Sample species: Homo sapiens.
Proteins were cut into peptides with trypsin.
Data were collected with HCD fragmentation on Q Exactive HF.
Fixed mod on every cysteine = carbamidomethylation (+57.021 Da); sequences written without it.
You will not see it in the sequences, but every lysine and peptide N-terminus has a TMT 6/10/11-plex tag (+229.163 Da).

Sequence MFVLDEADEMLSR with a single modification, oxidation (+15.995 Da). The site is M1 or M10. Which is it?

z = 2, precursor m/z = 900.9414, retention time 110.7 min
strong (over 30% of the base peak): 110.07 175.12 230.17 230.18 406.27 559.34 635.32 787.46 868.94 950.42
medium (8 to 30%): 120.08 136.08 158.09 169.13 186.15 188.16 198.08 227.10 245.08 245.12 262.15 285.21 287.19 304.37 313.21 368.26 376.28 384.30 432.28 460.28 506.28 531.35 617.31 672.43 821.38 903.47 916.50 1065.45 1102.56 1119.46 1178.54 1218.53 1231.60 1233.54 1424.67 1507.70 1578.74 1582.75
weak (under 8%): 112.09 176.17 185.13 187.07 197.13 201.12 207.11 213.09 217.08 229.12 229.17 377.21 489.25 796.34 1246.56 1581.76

So it is M1: M(+15.99)FVLDEADEMLSR. y4 at 506.28, y5 at 635.32 and y8 at 950.42 can be matched with the modification on M1, but not with it on M10.

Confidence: 99%
Interpreted peaks:
* 112.09 = Imm-R-NH3
* 120.08 = Imm-F
* 158.09 = y1-NH3
* 175.12 = y1
* 230.17 = tag ion
* 245.12 = y2-NH3
* 262.15 = y2
* 377.21 = b1
* 460.28 = b2-CH4SO
* 489.25 = y4-NH3
* 506.28 = y4
* 559.34 = b3-CH4SO
* 617.31 = y5-H2O
* 635.32 = y5
* 672.43 = b4-CH4SO
* 787.46 = b5-CH4SO
* 821.38 = y7
* 868.94 = precursor-CH4SO++
* 916.50 = b6-CH4SO
* 950.42 = y8
* 1065.45 = y9
* 1102.56 = b8-CH4SO
* 1178.54 = y10
* 1231.60 = b9-CH4SO
* 1424.67 = y12